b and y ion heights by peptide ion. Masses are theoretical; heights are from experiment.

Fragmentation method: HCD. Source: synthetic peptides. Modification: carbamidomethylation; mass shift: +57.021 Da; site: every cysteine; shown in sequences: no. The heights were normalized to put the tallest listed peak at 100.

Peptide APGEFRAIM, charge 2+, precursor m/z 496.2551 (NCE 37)
150.058: 10 "y1" / 169.097: 7 "b2" / 226.119: 2 "b3" / 263.142: 1 "y2" / 329.669: 9 "b6^2" / 460.737: 23 "y8^2" / 490.281: 2 "y4" / 637.349: 28 "y5"
658.331: 9 "b6" / 729.368: 2 "b7" / 766.392: 14 "y6" / 823.413: 100 "y7" / 920.466: 11 "y8"

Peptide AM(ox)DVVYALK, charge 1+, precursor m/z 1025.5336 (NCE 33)
147.113: 16 "y1" / 219.080: 27 "b2" / 260.197: 24 "y2" / 331.234: 41 "y3" / 334.107: 71 "b3" / 433.175: 83 "b4" / 494.297: 100 "y4" / 532.244: 40 "b5"
593.366: 42 "y5" / 692.434: 20 "y6" / 695.307: 16 "b6" / 766.344: 19 "b7" / 807.461: 10 "y7" / 879.428: 4 "b8"

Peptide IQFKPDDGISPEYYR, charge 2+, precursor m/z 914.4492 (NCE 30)
175.119: 3 "y1" / 242.150: 50 "b2" / 338.182: 2 "y2" / 389.218: 17 "b3" / 501.246: 5 "y3" / 517.313: 2 "b4" / 614.366: 1 "b5" / 656.296: 6 "y11^2"
720.344: 16 "y12^2" / 727.341: 7 "y5" / 729.393: 2 "b6" / 793.878: 8 "y13^2" / 814.373: 12 "y6" / 844.420: 4 "b7" / 857.907: 3 "y14^2" / 927.457: 2 "y7"
984.479: 26 "y8" / 1014.525: 1 "b9" / 1099.505: 14 "y9" / 1101.557: 2 "b10" / 1214.532: 4 "y10" / 1311.585: 100 "y11" / 1439.680: 5 "y12" / 1586.749: 7 "y13"

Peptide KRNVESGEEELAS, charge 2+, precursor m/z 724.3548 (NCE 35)
106.050: 5 "y1" / 177.087: 16 "y2" / 285.203: 2 "b2" / 290.171: 3 "y3" / 386.209: 2 "b7^2" / 399.246: 2 "b3" / 419.214: 1 "y4" / 450.730: 15 "b8^2"
498.315: 6 "b4" / 515.252: 40 "b9^2" / 548.256: 2 "y5" / 579.773: 100 "b10^2" / 627.357: 14 "b5" / 636.315: 33 "b11^2" / 671.833: 14 "b12^2" / 714.389: 4 "b6"
771.411: 3 "b7" / 900.453: 9 "b8" / 1029.496: 8 "b9" / 1158.539: 11 "b10"

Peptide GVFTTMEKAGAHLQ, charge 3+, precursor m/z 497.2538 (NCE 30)
147.076: 24 "y1" / 157.097: 31 "b2" / 260.160: 21 "y2" / 304.166: 4 "b3" / 397.219: 9 "y3" / 405.213: 2 "b4" / 427.230: 2 "y8^2" / 468.257: 2 "y4"
492.750: 14 "y9^2" / 525.278: 13 "y5" / 543.274: 45 "y10^2" / 593.798: 54 "y11^2" / 596.315: 22 "y6" / 667.332: 100 "y12^2" / 724.410: 16 "y7" / 853.453: 14 "y8"
984.493: 11 "y9" / 1085.541: 11 "y10"